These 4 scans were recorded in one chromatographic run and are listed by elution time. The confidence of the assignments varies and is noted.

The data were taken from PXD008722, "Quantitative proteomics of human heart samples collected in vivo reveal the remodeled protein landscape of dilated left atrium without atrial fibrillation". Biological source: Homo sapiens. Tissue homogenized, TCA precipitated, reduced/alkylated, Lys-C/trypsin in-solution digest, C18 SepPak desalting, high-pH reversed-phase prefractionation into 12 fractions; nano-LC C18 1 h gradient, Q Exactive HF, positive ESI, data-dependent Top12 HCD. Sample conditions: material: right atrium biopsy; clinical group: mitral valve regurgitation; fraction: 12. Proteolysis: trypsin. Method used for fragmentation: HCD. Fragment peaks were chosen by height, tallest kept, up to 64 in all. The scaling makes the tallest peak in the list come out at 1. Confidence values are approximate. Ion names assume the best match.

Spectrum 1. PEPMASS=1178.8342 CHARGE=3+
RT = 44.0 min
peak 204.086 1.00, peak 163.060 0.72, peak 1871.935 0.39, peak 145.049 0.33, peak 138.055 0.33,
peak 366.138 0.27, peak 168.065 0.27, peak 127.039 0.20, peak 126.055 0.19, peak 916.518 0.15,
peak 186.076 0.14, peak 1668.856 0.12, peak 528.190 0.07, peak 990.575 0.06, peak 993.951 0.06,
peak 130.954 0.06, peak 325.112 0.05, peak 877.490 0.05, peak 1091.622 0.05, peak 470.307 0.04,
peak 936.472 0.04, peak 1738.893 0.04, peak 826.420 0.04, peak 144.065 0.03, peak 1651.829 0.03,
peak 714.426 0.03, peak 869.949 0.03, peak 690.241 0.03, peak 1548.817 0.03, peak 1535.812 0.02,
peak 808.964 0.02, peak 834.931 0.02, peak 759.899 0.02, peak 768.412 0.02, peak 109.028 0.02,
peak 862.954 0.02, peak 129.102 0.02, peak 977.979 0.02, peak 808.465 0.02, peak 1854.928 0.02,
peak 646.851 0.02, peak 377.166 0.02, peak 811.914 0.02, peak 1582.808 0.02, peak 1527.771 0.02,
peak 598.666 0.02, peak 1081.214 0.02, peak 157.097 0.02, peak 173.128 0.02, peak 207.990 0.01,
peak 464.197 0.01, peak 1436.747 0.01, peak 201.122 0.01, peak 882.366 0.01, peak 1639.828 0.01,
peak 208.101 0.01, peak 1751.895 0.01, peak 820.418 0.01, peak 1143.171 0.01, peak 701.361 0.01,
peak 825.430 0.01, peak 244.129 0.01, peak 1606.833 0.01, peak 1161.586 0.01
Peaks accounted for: [(204.086, "oxonium HexNAc"), (1871.935, "Y1"), (138.055, "oxonium HexNAc fragment"), (366.138, "oxonium HexHexNAc"), (168.065, "oxonium HexNAc-2H2O"), (186.076, "oxonium HexNAc-H2O"), (1668.856, "Y0"), (528.190, "oxonium Hex2HexNAc"), (990.575, "b8"), (877.490, "b7"), (1091.622, "b9"), (470.307, "b4"), (936.472, "Y1++"), (144.065, "oxonium HexNAc fragment"), (714.426, "b6"), (1535.812, "b14"), (834.931, "Y0++"), (759.899, "b14-NH3++"), (768.412, "b14++"), (129.102, "internal-GV-CO"), (646.851, "b11++"), (377.166, "y4"), (157.097, "internal-GV"), (173.128, "a2"), (464.197, "y5"), (1436.747, "b13"), (201.122, "b2"), (244.129, "internal-SGV")]
Sequence: TVIRPFYLTN[Glycan:HexNAc2Hex9]SSGVD via the M+1 peak, probable
Matched intensity: 58%
Protein: Galectin-3-binding protein (LGALS3BP, Q08380)

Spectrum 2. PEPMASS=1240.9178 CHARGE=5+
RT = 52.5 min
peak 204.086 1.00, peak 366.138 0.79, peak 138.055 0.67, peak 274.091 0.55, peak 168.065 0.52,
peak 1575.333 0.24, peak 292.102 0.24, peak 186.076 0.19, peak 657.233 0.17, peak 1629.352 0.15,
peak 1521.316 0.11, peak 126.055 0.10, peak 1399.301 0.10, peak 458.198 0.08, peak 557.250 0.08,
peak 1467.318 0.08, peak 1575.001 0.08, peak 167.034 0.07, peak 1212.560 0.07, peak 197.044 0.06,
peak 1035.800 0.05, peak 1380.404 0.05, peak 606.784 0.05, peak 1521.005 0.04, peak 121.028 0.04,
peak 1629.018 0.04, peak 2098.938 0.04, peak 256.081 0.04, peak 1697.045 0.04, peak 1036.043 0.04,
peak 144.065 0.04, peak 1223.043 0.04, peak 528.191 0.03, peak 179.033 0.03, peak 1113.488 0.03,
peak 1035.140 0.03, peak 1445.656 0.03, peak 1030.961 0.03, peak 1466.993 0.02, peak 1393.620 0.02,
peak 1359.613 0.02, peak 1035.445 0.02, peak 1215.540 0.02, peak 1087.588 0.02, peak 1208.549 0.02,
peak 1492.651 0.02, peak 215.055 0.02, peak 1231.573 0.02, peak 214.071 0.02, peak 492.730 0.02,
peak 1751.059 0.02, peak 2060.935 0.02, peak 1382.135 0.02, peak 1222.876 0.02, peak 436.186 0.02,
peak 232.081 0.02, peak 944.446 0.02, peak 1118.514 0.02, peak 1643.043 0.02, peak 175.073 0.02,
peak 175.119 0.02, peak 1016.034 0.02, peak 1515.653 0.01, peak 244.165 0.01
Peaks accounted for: [(204.086, "oxonium HexNAc"), (366.138, "oxonium HexHexNAc"), (138.055, "oxonium HexNAc fragment"), (274.091, "oxonium NeuAc-H2O"), (168.065, "oxonium HexNAc-2H2O"), (1575.333, "Y4+++ 13C"), (292.102, "oxonium NeuAc"), (186.076, "oxonium HexNAc-H2O"), (657.233, "oxonium HexHexNAcNeuAc"), (1629.352, "Y5+++ 13C"), (458.198, "b4"), (557.250, "b9++"), (1575.001, "Y4+++"), (1212.560, "b10"), (606.784, "b10++"), (1521.005, "Y3+++"), (1629.018, "Y5+++"), (144.065, "oxonium HexNAc fragment"), (528.191, "oxonium Hex2HexNAc"), (1113.488, "b9"), (1445.656, "b25++"), (492.730, "b8++"), (436.186, "b7++"), (175.119, "y1"), (1515.653, "Y2+Fuc+++")]
Sequence: REGDHEFLEVPEAQEDVEATFPVHQPGNYSC[Carbamidomethyl]SYR with an N-glycan of about 2206 Da, composition not settled, taking the precursor as the M+2 isotope peak, probable

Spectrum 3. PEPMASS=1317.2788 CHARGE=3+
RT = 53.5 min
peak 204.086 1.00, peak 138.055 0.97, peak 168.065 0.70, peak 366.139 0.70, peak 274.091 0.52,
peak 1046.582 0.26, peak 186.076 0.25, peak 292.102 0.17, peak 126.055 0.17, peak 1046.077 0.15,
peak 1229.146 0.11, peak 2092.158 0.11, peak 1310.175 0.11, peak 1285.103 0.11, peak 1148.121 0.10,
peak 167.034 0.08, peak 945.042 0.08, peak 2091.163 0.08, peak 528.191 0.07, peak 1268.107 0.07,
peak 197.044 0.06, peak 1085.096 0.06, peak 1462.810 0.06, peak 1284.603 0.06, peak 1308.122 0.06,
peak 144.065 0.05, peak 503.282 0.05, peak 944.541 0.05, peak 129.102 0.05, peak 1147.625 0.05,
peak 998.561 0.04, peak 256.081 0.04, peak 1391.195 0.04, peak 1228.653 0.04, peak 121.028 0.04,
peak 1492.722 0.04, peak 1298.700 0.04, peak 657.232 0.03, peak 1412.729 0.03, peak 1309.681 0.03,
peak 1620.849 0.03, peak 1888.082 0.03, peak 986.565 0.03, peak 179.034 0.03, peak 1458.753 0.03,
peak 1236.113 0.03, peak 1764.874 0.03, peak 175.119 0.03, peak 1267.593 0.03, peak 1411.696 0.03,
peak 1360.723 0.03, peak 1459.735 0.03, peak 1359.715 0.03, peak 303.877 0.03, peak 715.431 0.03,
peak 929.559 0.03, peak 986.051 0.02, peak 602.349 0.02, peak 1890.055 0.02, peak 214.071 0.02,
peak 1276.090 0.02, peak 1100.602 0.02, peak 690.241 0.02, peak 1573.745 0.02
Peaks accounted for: [(204.086, "oxonium HexNAc"), (138.055, "oxonium HexNAc fragment"), (168.065, "oxonium HexNAc-2H2O"), (366.139, "oxonium HexHexNAc"), (274.091, "oxonium NeuAc-H2O"), (1046.582, "Y1++ 13C"), (186.076, "oxonium HexNAc-H2O"), (292.102, "oxonium NeuAc"), (1046.077, "Y1++"), (1229.146, "Y3++ 13C"), (2092.158, "Y1 13C"), (1310.175, "Y4++ 13C"), (1148.121, "Y2++ 13C"), (945.042, "Y0++ 13C"), (2091.163, "Y1"), (528.191, "oxonium Hex2HexNAc"), (144.065, "oxonium HexNAc fragment"), (503.282, "y4"), (944.541, "Y0++"), (129.102, "y1-H2O"), (1147.625, "Y2++"), (1228.653, "Y3++"), (657.232, "oxonium HexHexNAcNeuAc"), (1309.681, "Y4++"), (1888.082, "Y0"), (715.431, "y6"), (929.559, "y8"), (602.349, "y5")]
Sequence: IFLKEVN[Glycan:HexNAc4Hex5Fuc1NeuAc1]DTLLVNELK via the M+2 peak, probable
Matched intensity: 79%
Protein: Periostin (POSTN, Q15063)

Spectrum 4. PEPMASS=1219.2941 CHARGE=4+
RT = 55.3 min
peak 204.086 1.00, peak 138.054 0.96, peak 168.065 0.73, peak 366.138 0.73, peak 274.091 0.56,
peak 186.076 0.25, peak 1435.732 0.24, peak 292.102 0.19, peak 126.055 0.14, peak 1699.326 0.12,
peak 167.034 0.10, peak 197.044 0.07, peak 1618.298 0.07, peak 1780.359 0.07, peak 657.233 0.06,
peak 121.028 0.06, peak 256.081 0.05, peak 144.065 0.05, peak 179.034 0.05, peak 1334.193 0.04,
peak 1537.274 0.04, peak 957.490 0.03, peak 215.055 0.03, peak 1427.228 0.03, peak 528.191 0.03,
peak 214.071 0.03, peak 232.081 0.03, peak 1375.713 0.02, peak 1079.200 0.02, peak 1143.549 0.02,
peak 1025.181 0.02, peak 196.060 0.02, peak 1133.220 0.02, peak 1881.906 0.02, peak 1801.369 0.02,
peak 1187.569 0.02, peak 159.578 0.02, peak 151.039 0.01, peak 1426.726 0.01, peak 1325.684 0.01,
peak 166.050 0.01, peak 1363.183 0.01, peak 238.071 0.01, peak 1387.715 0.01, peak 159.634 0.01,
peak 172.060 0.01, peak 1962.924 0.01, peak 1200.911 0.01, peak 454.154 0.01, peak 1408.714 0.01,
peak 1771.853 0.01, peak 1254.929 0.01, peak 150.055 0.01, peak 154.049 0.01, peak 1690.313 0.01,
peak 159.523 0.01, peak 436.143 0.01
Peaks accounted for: none made
Sequence: unknown